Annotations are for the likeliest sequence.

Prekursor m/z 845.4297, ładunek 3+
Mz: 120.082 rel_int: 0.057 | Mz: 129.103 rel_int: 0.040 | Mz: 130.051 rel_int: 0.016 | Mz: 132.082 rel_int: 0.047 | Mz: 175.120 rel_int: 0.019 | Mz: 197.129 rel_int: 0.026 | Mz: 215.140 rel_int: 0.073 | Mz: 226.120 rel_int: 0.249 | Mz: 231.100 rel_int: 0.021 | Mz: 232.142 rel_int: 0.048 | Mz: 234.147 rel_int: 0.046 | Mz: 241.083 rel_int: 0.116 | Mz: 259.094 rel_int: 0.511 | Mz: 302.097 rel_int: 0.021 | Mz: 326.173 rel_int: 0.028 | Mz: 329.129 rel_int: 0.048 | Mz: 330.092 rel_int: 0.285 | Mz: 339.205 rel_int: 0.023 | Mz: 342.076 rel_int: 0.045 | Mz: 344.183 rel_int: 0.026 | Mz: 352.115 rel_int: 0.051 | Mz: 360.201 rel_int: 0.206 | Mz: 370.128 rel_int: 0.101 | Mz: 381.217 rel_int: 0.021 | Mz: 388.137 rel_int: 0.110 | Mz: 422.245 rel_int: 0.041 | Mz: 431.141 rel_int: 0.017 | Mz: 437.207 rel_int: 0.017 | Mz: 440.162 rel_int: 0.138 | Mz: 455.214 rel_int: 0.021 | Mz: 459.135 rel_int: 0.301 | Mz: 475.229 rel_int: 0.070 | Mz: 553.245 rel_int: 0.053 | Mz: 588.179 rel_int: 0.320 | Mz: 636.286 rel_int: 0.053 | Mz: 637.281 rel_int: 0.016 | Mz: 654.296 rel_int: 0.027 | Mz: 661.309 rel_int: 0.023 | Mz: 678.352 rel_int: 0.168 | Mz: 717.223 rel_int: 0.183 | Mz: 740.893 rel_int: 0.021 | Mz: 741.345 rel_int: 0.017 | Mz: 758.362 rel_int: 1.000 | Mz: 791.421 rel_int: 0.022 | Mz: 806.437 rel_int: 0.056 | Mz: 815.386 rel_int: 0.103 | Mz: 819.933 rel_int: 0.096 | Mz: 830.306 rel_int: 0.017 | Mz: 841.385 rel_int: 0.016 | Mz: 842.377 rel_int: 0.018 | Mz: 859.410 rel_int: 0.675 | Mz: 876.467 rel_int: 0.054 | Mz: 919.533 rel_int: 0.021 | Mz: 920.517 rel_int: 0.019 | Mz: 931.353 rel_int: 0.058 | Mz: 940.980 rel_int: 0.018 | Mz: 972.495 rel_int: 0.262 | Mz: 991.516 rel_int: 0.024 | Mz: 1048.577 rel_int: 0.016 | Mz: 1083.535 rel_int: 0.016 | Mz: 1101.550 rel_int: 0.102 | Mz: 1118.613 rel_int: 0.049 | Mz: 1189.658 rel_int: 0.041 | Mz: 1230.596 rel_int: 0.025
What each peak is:
- y2, 234.147
- y3, 381.217
- y6, 678.352
- y7, 806.437
- y8, 919.533
- y10, 1118.613
- y11, 1189.658
- y14(2+), 740.893
- y15(2+), 791.421
- y16(2+), 819.933
- y17(2+), 876.467
- y18(2+), 940.980
- y19(2+), 991.516
- b3, 329.129
- b4, 440.162
- b5, 553.245
- b6, 654.296
- y1-H2O, 129.103
- y6-NH3, 661.309
- b6-H2O, 636.286
- imm(F), 120.082
What it could be:
1. C[+57.0215]APQ[-17.0265]LTELGTGSFAAQLKPEAFSK (prob. 0.75)
Observed mass: 2533.267 Da

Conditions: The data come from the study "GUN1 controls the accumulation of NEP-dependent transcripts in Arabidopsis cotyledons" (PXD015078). The sample was sourced from Arabidopsis thaliana. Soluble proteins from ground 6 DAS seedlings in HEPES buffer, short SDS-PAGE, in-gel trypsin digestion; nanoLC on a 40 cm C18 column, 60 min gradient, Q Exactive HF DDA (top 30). Experimental condition: strain: Col-0; genotype: wild type; material: seedlings (cotyledons); treatment: lincomycin; time: 6 days after sowing; extract: soluble protein fraction. The protease used was trypsin.